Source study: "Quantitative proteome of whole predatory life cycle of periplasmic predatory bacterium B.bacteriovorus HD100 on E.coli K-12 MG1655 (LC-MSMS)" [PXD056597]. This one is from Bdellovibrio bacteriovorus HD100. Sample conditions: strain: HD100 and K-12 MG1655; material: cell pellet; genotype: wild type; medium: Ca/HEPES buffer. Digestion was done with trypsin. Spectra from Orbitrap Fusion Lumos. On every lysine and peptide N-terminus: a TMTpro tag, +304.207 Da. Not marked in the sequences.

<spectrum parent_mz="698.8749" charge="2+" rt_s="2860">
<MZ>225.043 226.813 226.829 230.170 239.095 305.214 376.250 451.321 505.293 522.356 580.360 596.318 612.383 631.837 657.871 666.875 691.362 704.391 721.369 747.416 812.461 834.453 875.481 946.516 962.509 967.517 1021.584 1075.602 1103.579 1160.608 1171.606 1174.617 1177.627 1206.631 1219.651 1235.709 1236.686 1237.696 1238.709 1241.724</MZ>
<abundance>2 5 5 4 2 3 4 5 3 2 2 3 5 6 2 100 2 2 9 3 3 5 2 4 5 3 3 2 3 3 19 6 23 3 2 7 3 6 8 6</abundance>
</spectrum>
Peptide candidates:
  SEAEIQLM[+15.9949]R | fairly confident, 90%
Modifications: oxidation on M8
Calculated mass: 1395.7353 Da
Precursor error: -0.0 ppm
Share of listed intensity explained: 46%
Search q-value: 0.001
From protein: Oxidoreductase (Bd2890, Q6MJ93)
Position in protein: 435-443
Organism: Bdellovibrio bacteriovorus
Peaks accounted for: 721.369 is b4, 834.453 is b5, 962.509 is b6, 1075.602 is b7, 612.383 is y5-64, 812.461 is y7-64, 666.875 is parent-64^2, 305.214 is whole tag